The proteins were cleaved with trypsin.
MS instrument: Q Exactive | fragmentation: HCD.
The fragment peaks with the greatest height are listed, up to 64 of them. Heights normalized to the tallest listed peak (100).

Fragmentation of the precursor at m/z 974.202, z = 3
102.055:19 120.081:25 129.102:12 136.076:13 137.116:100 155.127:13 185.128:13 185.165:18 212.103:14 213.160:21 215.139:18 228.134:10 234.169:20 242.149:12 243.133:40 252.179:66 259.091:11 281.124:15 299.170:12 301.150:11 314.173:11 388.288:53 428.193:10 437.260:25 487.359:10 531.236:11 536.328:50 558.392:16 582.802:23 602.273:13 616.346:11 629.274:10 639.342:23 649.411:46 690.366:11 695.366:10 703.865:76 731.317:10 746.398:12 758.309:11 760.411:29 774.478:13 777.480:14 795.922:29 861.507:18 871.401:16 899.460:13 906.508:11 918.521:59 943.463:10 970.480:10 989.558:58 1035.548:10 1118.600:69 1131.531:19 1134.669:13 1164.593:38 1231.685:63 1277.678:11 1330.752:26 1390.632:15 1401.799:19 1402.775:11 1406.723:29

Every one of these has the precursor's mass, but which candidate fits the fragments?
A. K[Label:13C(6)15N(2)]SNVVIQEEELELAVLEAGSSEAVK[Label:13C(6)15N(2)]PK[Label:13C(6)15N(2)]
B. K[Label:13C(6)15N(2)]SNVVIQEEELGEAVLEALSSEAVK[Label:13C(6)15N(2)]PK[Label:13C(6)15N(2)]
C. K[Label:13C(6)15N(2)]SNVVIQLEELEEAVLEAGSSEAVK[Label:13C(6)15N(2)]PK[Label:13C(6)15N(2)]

The answer is A.

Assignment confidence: 99%
Fragment matches: 102.055 (Imm-E); 137.116 (y1-H2O); 155.127 (y1); 185.128 (internal LA); 185.165 (internal VI-CO); 213.160 (internal VI); 215.139 (internal EL-CO); 234.169 (y2-H2O); 242.149 (internal IQ); 243.133 (internal EL); 252.179 (y2); 259.091 (internal EE); 301.150 (internal SNV); 314.173 (internal ELA); 388.288 (y3); 437.260 (b4); 487.359 (y4); 536.328 (b5); 558.392 (y5); 582.802 (b10 2+); 616.346 (y12 2+); 639.342 (b11 2+); 649.411 (b6); 703.865 (b12 2+); 760.411 (b13 2+); 795.922 (b14 2+); 861.507 (y8); 906.508 (b8); 918.521 (y9); 989.558 (y10); 1035.548 (b9); 1118.600 (y11); 1164.593 (b10); 1231.685 (y12); 1277.678 (b11); 1330.752 (y13); 1401.799 (y14); 1406.723 (b12)